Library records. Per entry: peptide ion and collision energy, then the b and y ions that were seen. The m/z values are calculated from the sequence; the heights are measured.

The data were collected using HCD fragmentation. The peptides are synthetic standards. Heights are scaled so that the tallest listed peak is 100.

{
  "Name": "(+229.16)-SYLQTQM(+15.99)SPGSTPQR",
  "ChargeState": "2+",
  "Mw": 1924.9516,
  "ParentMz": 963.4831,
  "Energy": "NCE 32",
  "msms": [[742.38,100,"y7"],[593.35,99,"b3"],[480.27,92,"b2"],[721.41,91,"b4"],[317.20,74,"b1"],[400.23,72,"y3"],[829.42,52,"y8"],[822.46,48,"b5"],[950.51,48,"b6"],[175.12,41,"y1"],[1205.56,29,"y11"],[501.28,25,"y4"],[1184.58,21,"b8"],[1333.62,20,"y12"],[1097.55,19,"b7"],[976.45,17,"y9"],[1104.51,13,"y10"],[1526.74,13,"b12"],[1446.70,12,"y13"],[1425.69,10,"b11"],[588.31,9,"y5"],[1609.76,9,"y14"],[645.33,7,"y6"]]
}

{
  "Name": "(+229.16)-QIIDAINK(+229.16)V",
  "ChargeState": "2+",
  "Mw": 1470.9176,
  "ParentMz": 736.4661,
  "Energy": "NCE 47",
  "msms": [[358.23,100,"b1"],[699.42,42,"b4"],[471.31,34,"b2"],[770.46,12,"b5"],[589.39,11,"y3"],[475.34,9,"y2"],[584.40,8,"b3"],[773.51,6,"y5"],[702.47,3,"y4"],[883.55,2,"b6"],[888.54,2,"y6"],[997.59,1,"b7"],[1001.62,1,"y7"]]
}

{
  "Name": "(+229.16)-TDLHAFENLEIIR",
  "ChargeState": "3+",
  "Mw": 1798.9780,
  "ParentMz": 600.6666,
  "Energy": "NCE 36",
  "msms": [[559.33,100,"b3"],[348.70,91,"b4 2+"],[446.24,71,"b2"],[1033.57,42,"y8"],[384.22,39,"b5 2+"],[1104.60,35,"y9"],[886.50,28,"y7"],[757.46,26,"y6"],[175.12,14,"y1"],[579.29,14,"b8 2+"],[522.27,12,"b7 2+"],[696.39,12,"b4"],[530.33,11,"y4"],[401.29,10,"y3"],[643.41,10,"y5"],[443.75,7,"y7 2+"],[457.75,6,"b6 2+"],[621.34,5,"y10 2+"],[635.84,5,"b9 2+"],[700.36,5,"b10 2+"],[767.42,5,"b5"],[288.20,4,"y2"],[331.22,2,"b1"],[677.88,1,"y11 2+"],[1043.54,1,"b7"],[1241.66,1,"y10"]]
}

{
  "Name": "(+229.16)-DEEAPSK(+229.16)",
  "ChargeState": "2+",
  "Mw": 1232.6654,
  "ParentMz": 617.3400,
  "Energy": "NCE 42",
  "msms": [[560.36,100,"y3"],[603.28,84,"b3"],[674.32,63,"b4"],[345.20,49,"b1"],[376.28,35,"y1"],[474.24,35,"b2"],[631.40,34,"y4"],[889.48,19,"y6"],[760.44,12,"y5"],[463.31,11,"y2"],[771.37,5,"b5"],[858.40,4,"b6"]]
}

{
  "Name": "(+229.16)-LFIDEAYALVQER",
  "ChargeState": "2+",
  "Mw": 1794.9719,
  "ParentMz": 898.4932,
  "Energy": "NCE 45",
  "msms": [[343.25,100,"b1"],[175.12,72,"y1"],[718.43,69,"b4"],[847.48,53,"b5"],[490.32,50,"b2"],[918.51,46,"b6"],[603.41,20,"b3"],[1078.55,19,"y9"],[432.22,13,"y3"],[1081.58,13,"b7"],[304.16,11,"y2"],[531.29,10,"y4"],[949.51,10,"y8"],[715.41,8,"y6"],[1152.61,8,"b8"],[644.37,6,"y5"],[878.47,6,"y7"],[1306.66,4,"y11"]]
}

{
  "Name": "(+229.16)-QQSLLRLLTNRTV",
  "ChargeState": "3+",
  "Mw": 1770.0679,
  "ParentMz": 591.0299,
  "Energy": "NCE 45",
  "msms": [[573.32,100,"b3"],[686.40,84,"b4"],[707.43,70,"y12 2+"],[591.38,69,"b8 2+"],[486.29,63,"b2"],[816.49,52,"y7"],[698.93,49,"b10 2+"],[478.30,47,"b6 2+"],[358.23,45,"b1"],[703.41,36,"y6"],[799.49,35,"b5"],[590.33,34,"y5"],[489.28,20,"y4"],[219.13,18,"y2"],[534.84,18,"b7 2+"],[641.91,17,"b9 2+"],[118.09,16,"y1"]]
}

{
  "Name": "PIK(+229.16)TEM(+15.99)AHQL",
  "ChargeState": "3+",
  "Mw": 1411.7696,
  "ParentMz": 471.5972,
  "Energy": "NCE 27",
  "msms": [[601.82,100,"y8 2+"],[577.32,72,"b8 2+"],[284.70,66,"b3 2+"],[658.37,33,"y9 2+"],[211.14,23,"b2"],[615.29,20,"y5"],[845.38,20,"y7"],[399.75,16,"b5 2+"],[335.23,12,"b4 2+"],[397.22,12,"y3"],[260.16,11,"y2"],[568.40,8,"b3"],[744.33,8,"y6"],[641.34,6,"b9 2+"],[473.27,5,"b6 2+"],[508.79,5,"b7 2+"],[1016.56,5,"b7"],[132.10,4,"y1"]]
}